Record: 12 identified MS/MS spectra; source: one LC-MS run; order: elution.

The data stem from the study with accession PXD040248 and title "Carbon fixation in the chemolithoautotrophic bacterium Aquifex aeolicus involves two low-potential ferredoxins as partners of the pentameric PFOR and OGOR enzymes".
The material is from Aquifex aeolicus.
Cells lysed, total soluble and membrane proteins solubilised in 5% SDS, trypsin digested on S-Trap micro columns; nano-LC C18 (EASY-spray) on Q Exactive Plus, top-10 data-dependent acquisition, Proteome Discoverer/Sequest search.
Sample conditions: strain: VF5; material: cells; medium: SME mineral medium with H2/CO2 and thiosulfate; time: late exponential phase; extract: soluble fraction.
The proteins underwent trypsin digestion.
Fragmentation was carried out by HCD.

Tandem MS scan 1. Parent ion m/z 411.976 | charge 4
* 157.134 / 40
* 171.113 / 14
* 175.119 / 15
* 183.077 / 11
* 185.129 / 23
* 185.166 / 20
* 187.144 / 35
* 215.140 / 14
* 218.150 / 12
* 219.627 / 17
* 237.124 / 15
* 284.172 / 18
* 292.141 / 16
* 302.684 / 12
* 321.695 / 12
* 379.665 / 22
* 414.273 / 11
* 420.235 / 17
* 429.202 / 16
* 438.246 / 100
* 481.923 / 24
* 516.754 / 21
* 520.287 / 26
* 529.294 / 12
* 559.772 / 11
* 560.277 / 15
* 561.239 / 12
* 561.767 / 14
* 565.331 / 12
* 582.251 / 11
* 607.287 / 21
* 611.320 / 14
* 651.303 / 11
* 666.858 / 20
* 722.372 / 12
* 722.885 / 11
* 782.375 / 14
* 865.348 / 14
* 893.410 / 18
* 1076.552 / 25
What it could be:
- IAQGAKPGEGGQLPGHK	fairly confident, 90%
Modifications: none; Formula: C71H117N23O22; Theoretical neutral mass: 1643.8744 Da; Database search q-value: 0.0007
Peaks accounted for:
- a2, 157.134
- b2, 185.129
- y4++, 219.627
- y2, 284.172
- int(PGH), 292.141
- y4-H2O, 420.235
- y4, 438.246
- y14++, 666.858
- y15-NH3++, 722.372
- y11, 1076.552

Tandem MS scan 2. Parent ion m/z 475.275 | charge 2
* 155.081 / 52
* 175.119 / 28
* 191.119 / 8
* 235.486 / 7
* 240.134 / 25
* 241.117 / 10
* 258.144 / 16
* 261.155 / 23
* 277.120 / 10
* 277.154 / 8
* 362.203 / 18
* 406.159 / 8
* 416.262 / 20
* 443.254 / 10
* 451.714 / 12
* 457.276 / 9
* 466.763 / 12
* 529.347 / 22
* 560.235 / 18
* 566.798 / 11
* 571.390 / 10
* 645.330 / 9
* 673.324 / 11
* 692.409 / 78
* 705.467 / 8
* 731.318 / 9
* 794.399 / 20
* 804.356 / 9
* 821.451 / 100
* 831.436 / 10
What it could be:
- KEYIIQR	confident, 99%
Modifications: none; Formula: C43H72N12O12; Theoretical neutral mass: 948.5393 Da; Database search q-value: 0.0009
Peaks accounted for:
- y1, 175.119
- b2-H2O, 240.134
- b2-NH3, 241.117
- b2, 258.144
- int(YI), 277.154
- y3, 416.262
- precursor-NH3++, 466.763
- y4, 529.347
- y5, 692.409
- y6, 821.451

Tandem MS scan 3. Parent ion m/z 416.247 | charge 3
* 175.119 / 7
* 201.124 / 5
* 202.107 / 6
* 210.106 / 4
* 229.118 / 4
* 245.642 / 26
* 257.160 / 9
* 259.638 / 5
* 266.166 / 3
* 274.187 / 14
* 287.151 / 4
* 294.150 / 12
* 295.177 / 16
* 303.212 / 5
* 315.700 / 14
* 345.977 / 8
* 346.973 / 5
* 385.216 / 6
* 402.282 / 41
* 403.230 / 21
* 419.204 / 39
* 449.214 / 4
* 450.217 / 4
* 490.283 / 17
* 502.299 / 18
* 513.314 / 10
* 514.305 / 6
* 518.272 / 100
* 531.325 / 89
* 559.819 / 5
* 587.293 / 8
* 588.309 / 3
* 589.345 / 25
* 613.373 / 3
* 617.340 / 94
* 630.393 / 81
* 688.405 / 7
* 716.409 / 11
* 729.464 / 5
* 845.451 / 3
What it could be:
- FRDVVVEVRK	confident, 99%
Modifications: none; Formula: C56H95N17O15; Theoretical neutral mass: 1245.7194 Da; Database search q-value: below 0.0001
Peaks accounted for:
- int(VE-CO), 201.124
- b3++, 210.106
- int(VE), 229.118
- y4-H2O++, 257.160
- b4++, 259.638
- y4++, 266.166
- b2-NH3, 287.151
- y2, 303.212
- y5++, 315.700
- int(EVR), 385.216
- y3, 402.282
- b3, 419.204
- y4-H2O, 513.314
- b4, 518.272
- y4, 531.325
- a5, 589.345
- y5-NH3, 613.373
- b5, 617.340
- y5, 630.393
- b6, 716.409
- y6, 729.464
- b7, 845.451

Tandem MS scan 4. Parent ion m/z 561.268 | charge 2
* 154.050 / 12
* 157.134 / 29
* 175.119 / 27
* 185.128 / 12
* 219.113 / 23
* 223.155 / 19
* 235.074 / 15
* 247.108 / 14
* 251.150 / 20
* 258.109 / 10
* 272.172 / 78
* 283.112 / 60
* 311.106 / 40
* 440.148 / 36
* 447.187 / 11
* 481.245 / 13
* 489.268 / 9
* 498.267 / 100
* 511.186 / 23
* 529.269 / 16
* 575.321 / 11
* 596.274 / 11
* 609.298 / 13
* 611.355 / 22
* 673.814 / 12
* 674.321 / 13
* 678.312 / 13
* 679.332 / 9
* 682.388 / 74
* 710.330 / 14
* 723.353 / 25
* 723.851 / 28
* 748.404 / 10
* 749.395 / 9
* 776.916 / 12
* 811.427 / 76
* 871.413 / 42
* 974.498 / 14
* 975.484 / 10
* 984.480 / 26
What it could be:
- M[+15.9949]YEAIPEPR	confident, 99%
Modifications: oxidation on M1; Formula: C49H76N12O16S; Theoretical neutral mass: 1120.5223 Da; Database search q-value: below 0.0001
Peaks accounted for:
- int(AI-CO), 157.134
- y1, 175.119
- int(AI), 185.128
- b2-CH4SO, 247.108
- y2, 272.172
- a2, 283.112
- b2, 311.106
- b3, 440.148
- b4-CH4SO, 447.187
- y4-NH3, 481.245
- y4, 498.267
- b4, 511.186
- precursor-CH4SO++, 529.269
- y5, 611.355
- y6, 682.388
- y7, 811.427
- y8, 974.498

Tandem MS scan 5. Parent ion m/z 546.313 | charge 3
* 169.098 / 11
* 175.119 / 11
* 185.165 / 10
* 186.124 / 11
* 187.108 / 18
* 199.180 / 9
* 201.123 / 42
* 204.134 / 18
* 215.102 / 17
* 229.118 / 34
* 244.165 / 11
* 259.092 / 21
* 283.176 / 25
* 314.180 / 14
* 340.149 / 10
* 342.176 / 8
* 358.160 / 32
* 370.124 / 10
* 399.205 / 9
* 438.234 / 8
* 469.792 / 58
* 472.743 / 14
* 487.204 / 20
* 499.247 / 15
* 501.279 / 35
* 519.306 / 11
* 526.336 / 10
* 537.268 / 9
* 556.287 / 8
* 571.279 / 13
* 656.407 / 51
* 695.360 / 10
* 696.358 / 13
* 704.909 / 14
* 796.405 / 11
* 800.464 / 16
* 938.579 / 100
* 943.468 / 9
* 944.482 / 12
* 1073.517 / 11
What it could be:
- VEEEVIPGKPVLTAR	confident, 99%
Modifications: none; Formula: C73H125N19O23; Theoretical neutral mass: 1635.9196 Da; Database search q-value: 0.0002
Peaks accounted for:
- y1, 175.119
- int(GK), 186.124
- a2, 201.123
- b2, 229.118
- int(EE), 259.092
- int(PGK), 283.176
- b3-H2O, 340.149
- b3, 358.160
- y9++, 469.792
- b4, 487.204
- y10++, 526.336
- y6, 656.407
- y13++, 704.909
- b7, 796.405
- y9, 938.579

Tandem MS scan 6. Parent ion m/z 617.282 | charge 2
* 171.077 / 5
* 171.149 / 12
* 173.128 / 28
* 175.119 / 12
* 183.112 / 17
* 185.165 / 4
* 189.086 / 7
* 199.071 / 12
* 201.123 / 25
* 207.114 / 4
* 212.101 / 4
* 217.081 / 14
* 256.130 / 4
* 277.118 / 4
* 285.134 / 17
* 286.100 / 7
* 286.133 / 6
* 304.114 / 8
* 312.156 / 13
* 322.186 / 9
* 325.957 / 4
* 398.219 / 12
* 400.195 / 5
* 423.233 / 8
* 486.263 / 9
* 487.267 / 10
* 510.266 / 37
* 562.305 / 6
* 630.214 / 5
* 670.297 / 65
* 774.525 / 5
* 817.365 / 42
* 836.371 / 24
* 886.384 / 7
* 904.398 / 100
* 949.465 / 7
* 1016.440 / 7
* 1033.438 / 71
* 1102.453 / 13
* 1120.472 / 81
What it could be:
- LSESFC[+57.0215]STFR	confident, 99%
Modifications: carbamidomethylation on C6; Formula: C53H80N14O18S; Theoretical neutral mass: 1232.5496 Da; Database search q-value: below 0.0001
Peaks accounted for:
- int(ST-H2O), 171.077
- a2, 173.128
- y1, 175.119
- b2-H2O, 183.112
- int(ST), 189.086
- int(SE-H2O), 199.071
- b2, 201.123
- int(SE), 217.081
- int(SES), 304.114
- b3-H2O, 312.156
- y2, 322.186
- y3, 423.233
- y4, 510.266
- y5, 670.297
- y6, 817.365
- y7-H2O, 886.384
- y7, 904.398
- y8, 1033.438
- y9-H2O, 1102.453
- y9, 1120.472

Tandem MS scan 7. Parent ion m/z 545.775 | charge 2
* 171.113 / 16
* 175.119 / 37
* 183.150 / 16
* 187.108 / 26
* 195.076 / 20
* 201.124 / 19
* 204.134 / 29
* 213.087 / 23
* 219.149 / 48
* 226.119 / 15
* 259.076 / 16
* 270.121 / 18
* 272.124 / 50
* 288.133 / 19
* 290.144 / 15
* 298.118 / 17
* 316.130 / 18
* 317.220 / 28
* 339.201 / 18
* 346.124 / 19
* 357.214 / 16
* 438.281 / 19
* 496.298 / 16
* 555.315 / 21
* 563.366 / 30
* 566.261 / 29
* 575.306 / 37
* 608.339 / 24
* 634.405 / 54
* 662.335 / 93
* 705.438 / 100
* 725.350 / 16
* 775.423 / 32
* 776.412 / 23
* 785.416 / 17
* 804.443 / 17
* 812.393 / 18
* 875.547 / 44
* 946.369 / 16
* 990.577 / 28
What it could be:
- EWISEELGK	confident, 99%
Modifications: none; Formula: C49H75N11O17; Theoretical neutral mass: 1089.5342 Da; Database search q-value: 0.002
Peaks accounted for:
- y2-NH3, 187.108
- y2, 204.134
- a2, 288.133
- b2-H2O, 298.118
- b2, 316.130
- y3, 317.220
- int(SEE), 346.124
- y5, 575.306
- y6, 662.335
- y7, 775.423

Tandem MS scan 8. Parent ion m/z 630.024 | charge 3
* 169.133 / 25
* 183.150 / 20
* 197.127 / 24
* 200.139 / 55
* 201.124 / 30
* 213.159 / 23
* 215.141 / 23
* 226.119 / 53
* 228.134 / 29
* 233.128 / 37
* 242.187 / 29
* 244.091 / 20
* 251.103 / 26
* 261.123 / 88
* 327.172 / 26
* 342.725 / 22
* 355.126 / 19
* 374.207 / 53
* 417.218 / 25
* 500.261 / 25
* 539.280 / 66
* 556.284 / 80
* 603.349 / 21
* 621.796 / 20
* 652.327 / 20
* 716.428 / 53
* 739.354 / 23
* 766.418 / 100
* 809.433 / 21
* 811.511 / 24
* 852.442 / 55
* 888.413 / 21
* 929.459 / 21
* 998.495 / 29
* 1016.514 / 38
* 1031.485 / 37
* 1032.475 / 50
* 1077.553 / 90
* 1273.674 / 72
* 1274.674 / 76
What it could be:
- LKPYLPVPQIEYDGKK	fairly confident, 90%
Modifications: none; Formula: C90H142N20O24; Theoretical neutral mass: 1887.0506 Da; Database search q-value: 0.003
Peaks accounted for:
- b2, 242.187
- int(PYL), 374.207
- y9++, 539.280
- y6, 739.354
- b7, 811.511
- y7, 852.442
- y9, 1077.553
- y11, 1273.674
- y11 M+1, 1274.674

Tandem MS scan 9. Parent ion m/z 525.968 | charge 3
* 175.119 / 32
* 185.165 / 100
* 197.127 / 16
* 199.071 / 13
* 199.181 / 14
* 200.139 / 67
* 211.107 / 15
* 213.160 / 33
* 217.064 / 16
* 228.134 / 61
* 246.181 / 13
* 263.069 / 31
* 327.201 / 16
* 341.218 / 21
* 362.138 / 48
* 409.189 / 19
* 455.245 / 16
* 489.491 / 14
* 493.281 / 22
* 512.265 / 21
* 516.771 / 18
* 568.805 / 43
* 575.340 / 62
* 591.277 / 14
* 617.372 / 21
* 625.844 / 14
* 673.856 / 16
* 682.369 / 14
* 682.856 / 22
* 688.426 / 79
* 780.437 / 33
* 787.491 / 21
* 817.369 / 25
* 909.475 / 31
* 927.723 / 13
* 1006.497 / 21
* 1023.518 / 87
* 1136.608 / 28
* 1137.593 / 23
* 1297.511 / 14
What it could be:
- VLNLINEYNSLKR	confident, 99%
Modifications: none; Formula: C70H118N20O21; Theoretical neutral mass: 1574.8780 Da; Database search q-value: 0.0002
Peaks accounted for:
- y1, 175.119
- a2, 185.165
- y3-NH3++, 200.139
- b2, 213.160
- int(LN), 228.134
- b3, 327.201
- int(LNL), 341.218
- y7++, 455.245
- y8++, 512.265
- y9++, 568.805
- y5, 617.372
- y11-NH3++, 673.856
- y11++, 682.369
- y6, 780.437
- y7, 909.475
- y8-NH3, 1006.497
- y8, 1023.518
- y9, 1136.608
Probably mixed in: M[+15.9949]DVISELVK, charge 2, m/z 525.28; its peaks: y2 246.181, b2 263.069, b3 362.138, y5 575.340, y6 688.426, y7 787.491

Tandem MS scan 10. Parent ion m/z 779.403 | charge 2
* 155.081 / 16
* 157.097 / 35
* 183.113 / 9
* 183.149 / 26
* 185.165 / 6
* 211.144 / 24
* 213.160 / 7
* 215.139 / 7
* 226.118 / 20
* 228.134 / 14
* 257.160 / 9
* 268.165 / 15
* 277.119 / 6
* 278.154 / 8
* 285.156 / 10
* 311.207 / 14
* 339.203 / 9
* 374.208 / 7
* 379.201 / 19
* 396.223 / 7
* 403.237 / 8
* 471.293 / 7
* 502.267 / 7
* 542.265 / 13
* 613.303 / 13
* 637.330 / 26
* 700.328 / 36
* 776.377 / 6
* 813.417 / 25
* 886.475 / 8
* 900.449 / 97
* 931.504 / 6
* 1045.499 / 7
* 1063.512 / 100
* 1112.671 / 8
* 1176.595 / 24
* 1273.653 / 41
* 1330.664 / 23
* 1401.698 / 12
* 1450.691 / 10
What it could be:
- GVAGPLYSISAYTMK	confident, 99%
Modifications: none; Formula: C71H112N16O21S; Theoretical neutral mass: 1556.7909 Da; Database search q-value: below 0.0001
Peaks accounted for:
- int(GP), 155.081
- b2, 157.097
- int(PL-CO), 183.149
- int(PL), 211.144
- int(AGP), 226.118
- b3, 228.134
- a4, 257.160
- int(GPL), 268.165
- y2, 278.154
- b4, 285.156
- int(AGPL), 339.203
- int(PLY), 374.208
- y3, 379.201
- y4, 542.265
- y5, 613.303
- y11++, 637.330
- y6, 700.328
- y7, 813.417
- y8, 900.449
- y9-H2O, 1045.499
- y9, 1063.512
- y10, 1176.595
- y11, 1273.653
- y12, 1330.664
- y13, 1401.698

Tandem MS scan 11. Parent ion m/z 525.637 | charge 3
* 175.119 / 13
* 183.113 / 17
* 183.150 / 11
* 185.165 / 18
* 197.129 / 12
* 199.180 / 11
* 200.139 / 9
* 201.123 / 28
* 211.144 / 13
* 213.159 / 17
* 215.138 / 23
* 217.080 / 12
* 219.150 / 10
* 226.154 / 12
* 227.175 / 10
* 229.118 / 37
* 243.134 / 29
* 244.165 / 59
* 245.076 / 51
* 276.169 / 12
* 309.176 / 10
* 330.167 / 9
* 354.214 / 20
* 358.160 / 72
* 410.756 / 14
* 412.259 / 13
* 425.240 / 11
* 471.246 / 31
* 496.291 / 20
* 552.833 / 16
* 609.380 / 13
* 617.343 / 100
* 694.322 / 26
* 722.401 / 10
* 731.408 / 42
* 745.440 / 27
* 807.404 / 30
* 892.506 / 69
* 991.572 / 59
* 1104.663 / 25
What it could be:
- IDEIIVFKPLTMR	confident, 99%
Modifications: none; Formula: C73H123N17O19S; Theoretical neutral mass: 1573.8902 Da; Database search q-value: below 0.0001
Peaks accounted for:
- y1, 175.119
- int(PL-CO), 183.150
- int(IV-CO), 185.165
- int(LT-H2O), 197.129
- int(II-CO), 199.180
- a2, 201.123
- int(PL), 211.144
- int(IV), 213.159
- int(LT), 215.138
- int(DE-CO), 217.080
- int(KP), 226.154
- int(II), 227.175
- b2, 229.118
- int(EI), 243.134
- int(DE), 245.076
- int(FK), 276.169
- y5++, 309.176
- a3, 330.167
- b3, 358.160
- b4, 471.246
- y8++, 496.291
- y9++, 552.833
- y10++, 609.380
- y5, 617.343
- y12-H2O++, 722.401
- y12++, 731.408
- y6, 745.440
- y7, 892.506
- y8, 991.572
- y9, 1104.663

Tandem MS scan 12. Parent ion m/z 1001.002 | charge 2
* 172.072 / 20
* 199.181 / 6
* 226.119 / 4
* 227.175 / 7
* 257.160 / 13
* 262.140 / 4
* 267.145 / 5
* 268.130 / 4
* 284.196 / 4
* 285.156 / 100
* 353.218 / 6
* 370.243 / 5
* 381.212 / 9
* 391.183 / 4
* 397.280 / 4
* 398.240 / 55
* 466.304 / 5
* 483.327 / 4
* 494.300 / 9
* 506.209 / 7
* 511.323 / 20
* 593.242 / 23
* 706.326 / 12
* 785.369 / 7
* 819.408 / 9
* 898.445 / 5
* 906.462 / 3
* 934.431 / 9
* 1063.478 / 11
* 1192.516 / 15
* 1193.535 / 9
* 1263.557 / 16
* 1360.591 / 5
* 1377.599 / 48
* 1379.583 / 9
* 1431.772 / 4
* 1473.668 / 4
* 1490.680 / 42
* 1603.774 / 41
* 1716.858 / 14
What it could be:
- NGLIIINAEEDLLSDEDK	confident, 99%
Modifications: none; Formula: C85H141N21O34; Theoretical neutral mass: 1999.9950 Da; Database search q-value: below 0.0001
Peaks accounted for:
- b2, 172.072
- int(LI-CO), 199.181
- int(LI), 227.175
- a3, 257.160
- y2, 262.140
- b3-H2O, 267.145
- b3-NH3, 268.130
- int(GLI), 284.196
- b3, 285.156
- a4, 370.243
- b4-NH3, 381.212
- y3, 391.183
- int(GLII), 397.280
- b4, 398.240
- a5, 483.327
- b5-NH3, 494.300
- y4, 506.209
- b5, 511.323
- y5, 593.242
- y6, 706.326
- y7, 819.408
- y16-H2O++, 906.462
- y8, 934.431
- y9, 1063.478
- y10, 1192.516
- y11, 1263.557
- y12, 1377.599
- y13-NH3, 1473.668
- y13, 1490.680
- y14, 1603.774
- y15, 1716.858